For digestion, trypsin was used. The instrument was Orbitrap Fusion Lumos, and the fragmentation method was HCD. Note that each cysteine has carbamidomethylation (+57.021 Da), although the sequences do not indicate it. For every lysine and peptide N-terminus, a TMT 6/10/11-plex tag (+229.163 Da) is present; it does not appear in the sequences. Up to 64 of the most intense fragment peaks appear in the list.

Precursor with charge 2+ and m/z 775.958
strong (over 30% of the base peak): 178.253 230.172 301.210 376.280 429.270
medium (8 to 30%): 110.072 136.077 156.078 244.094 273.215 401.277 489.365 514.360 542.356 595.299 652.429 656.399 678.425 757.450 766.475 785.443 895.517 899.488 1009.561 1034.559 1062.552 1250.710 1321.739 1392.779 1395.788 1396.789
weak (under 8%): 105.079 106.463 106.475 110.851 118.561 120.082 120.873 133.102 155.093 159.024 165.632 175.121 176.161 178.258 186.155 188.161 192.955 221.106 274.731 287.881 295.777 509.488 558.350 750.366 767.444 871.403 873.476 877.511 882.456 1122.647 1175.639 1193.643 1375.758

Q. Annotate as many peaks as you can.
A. 376.280 = y1 +K, 489.365 = y2 +L, 652.429 = y3 +Y, 766.475 = y4 +N, 895.517 = y5 +E, 1009.561 = y6 +N, 1122.647 = y7 +I, 1250.710 = y8 +Q, 301.210 = b1 +A, 429.270 = b2 +Q, 542.356 = b3 +I, 656.399 = b4 +N, 785.443 = b5 +E, 899.488 = b6 +N, 1062.552 = b7 +Y, 1175.639 = b8 +L, 877.511 = y5-H2O, 882.456 = b6-NH3, 273.215 = a1, 401.277 = a2, 514.360 = a3, 757.450 = a5, 1034.559 = a7, 767.444 = prec-NH3++, 244.094 = internal NE, 136.077 = immonium Y, 230.172 = tag ion

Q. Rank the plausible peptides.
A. AQINENYLK
Confidence in the match: 0.99

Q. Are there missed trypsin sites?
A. There are none.

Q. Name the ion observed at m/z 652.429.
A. The signal at m/z 652.429 is annotated y3: the last 3 residues (YLK), charge 1+.